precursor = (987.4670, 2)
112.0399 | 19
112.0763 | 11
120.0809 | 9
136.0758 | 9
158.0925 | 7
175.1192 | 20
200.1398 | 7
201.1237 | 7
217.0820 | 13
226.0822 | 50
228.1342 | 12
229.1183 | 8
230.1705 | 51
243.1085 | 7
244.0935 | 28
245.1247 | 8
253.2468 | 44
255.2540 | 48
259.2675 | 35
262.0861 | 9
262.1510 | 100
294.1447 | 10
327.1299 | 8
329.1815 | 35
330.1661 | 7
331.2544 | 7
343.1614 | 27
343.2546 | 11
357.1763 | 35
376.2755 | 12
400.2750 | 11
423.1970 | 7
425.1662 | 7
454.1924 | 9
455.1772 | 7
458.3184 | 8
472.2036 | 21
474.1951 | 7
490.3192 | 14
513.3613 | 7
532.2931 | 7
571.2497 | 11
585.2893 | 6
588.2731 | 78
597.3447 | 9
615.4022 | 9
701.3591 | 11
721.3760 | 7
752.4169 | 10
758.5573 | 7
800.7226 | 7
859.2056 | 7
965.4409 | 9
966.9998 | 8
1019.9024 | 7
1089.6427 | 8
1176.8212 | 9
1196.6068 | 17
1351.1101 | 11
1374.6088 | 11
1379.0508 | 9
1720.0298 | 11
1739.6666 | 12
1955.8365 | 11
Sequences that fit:
- [+42.0106]-SNIDIEGIM[+15.9949]NQLPNDSR 99%
Mods: acetylation on the N-terminus and oxidation on M9 | Theoretical neutral mass: 1972.9160 Da | Explained intensity: 51% | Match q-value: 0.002 | From protein: Pyruvate kinase (KIW84_011328, A0A9D4YNY4) | Position in protein: 2-18 | Measured neutral mass: 1972.919 Da | Order not fixed by the main ion series: S1-N2, E6-Q11, P13-D15
Peak assignments: y1 at 175.1192, y2 at 262.1510, y5 at 588.2731, y6 at 701.3591, b2 at 244.0935, b3 at 357.1763, b4 at 472.2036, b5 at 585.2893, y1-NH3 at 158.0925, y2-NH3 at 245.1247, y4-NH3 at 474.1951, y5-NH3 at 571.2497, y11-CH4SO at 1196.6068, b2-H2O at 226.0822, b4-H2O at 454.1924, b4-NH3 at 455.1772, a3 at 329.1815, int(NI-CO) at 200.1398, int(ID-CO) at 201.1237, int(NI) at 228.1342, int(ID) at 229.1183, int(NQ) at 243.1085, int(M[+15.9949]N) at 262.0861, int(PND) at 327.1299, int(NID) at 343.1614

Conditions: Derived from Lathyrus oleraceus subsp. oleraceus. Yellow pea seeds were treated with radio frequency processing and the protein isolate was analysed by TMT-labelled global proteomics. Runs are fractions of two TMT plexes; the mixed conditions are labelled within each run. The sample: material: seed protein isolate. Peptides were produced with trypsin as the protease. MS instrument: Q Exactive.